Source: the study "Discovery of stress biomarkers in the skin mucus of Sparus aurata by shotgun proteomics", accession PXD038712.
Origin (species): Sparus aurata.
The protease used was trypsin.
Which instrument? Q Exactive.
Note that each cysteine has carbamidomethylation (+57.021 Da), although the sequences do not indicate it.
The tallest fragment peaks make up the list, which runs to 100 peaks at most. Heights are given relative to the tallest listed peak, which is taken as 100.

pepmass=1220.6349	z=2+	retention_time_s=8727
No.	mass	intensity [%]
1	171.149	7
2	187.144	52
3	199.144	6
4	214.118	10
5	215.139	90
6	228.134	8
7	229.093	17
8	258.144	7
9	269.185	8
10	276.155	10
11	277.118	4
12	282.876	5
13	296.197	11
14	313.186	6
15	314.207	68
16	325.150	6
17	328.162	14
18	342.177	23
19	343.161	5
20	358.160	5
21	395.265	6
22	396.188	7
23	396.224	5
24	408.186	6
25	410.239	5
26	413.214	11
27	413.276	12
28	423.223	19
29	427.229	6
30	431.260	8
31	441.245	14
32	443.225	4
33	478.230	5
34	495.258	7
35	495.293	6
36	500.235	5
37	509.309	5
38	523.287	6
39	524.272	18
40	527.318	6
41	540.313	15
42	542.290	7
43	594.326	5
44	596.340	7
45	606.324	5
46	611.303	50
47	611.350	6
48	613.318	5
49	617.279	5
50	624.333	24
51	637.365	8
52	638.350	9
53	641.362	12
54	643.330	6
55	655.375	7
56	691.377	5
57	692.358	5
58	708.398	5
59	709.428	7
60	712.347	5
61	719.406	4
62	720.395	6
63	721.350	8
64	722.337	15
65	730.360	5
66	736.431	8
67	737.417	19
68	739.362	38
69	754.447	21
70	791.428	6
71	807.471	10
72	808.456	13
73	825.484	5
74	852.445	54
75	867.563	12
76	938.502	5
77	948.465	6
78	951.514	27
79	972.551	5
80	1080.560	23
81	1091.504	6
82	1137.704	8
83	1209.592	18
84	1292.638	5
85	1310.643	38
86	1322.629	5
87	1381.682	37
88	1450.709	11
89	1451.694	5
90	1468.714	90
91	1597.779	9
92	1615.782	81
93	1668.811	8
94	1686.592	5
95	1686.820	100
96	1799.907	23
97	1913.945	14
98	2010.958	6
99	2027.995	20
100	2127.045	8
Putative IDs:
1) TLVVNNLAFSATEEVLQSTFEK, probability 99%
PTMs: none | Monoisotopic mass: 2439.2533 Da | Precursor mass error: +0.8 ppm | Explained intensity: 83% | Source protein: Nucleolin (ncl, A0A671Z3U5) | Protein's organism: Sparus aurata | Neutral mass: 2439.255 Da | Residues the ladder does not order: T1-L2, E21-K22
Peak labels: y15 = 1686.820, y13 = 1468.714, b2 = 215.139, y14 = 1615.782, b3 = 314.207, y7 = 852.445, a2 = 187.144, y5 = 611.303, y11 = 1310.643, y6 = 739.362, y12 = 1381.682, y8 = 951.514, b6-NH3 = 624.333, y16 = 1799.907, y9 = 1080.560, int. NNL = 342.177, b7 = 754.447, y18 = 2027.995, b7-NH3 = 737.417, y3 = 423.223, y10 = 1209.592, y4 = 524.272, int. NN = 229.093, y6-NH3 = 722.337, y17 = 1913.945, int. VNN = 328.162, int. VNNL = 441.245, b8-NH3 = 808.456, b4 = 413.276, b6 = 641.362, y13-H2O = 1450.709, b3-H2O = 296.197, int. NNLA = 413.214, int. VN = 214.118, b8-H2O = 807.471, y2 = 276.155, y14-H2O = 1597.779, y15-H2O = 1668.811, int. NL = 228.134, y6-H2O = 721.350, b7-H2O = 736.431, y19 = 2127.045, int. VV-CO = 171.149, y2-H2O = 258.144, b5 = 527.318, int. VV = 199.144, int. VVN = 313.186, y18-NH3 = 2010.958, y17-H2O++ = 948.465, b4-H2O = 395.265, int. VVNN = 427.229, y11-H2O = 1292.638, b5-H2O = 509.309, b8 = 825.484, b9 = 972.551, int. EEV = 358.160, y13-NH3 = 1451.694, int. FE = 277.118